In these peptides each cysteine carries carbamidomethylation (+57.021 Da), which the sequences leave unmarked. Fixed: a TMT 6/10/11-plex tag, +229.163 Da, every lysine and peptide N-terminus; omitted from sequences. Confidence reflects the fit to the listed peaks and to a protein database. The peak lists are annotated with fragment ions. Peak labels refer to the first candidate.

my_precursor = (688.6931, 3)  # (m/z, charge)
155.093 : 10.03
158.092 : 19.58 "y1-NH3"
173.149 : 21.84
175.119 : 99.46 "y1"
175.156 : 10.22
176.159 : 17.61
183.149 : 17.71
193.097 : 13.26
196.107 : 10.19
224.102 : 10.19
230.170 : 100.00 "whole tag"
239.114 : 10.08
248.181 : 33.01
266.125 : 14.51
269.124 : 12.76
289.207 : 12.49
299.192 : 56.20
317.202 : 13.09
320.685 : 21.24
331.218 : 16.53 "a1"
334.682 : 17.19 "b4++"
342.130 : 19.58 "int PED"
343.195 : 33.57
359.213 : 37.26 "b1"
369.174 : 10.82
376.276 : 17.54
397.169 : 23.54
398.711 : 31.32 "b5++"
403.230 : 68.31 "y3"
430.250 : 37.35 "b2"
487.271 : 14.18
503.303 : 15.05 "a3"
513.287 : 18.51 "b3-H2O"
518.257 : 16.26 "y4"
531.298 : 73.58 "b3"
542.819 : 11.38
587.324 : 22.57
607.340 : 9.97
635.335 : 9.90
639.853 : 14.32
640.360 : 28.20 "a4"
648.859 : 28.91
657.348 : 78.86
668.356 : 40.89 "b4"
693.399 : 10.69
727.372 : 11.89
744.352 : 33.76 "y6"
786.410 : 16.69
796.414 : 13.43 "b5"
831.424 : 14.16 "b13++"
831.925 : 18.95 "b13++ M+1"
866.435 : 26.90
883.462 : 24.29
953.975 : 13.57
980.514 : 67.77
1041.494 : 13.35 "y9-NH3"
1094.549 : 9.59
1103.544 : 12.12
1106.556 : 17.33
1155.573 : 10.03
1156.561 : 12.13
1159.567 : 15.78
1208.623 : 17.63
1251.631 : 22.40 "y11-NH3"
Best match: EATHQPLGTRPEDVER [0.99]
Chemical formula: C84[13C]4H143N26[15N]O30 | Calculated mass: 2063.0599 Da | Precursor mass error: -1.2 ppm | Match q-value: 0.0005 | Protein's organism: Rattus norvegicus

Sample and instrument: Sample source (organism): Rattus norvegicus. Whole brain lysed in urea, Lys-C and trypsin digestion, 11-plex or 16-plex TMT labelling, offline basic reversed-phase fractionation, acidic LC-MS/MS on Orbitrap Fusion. Experimental condition: material: whole brain. Proteins were proteolysed with trypsin. Instrument and fragmentation method: Orbitrap Fusion, HCD.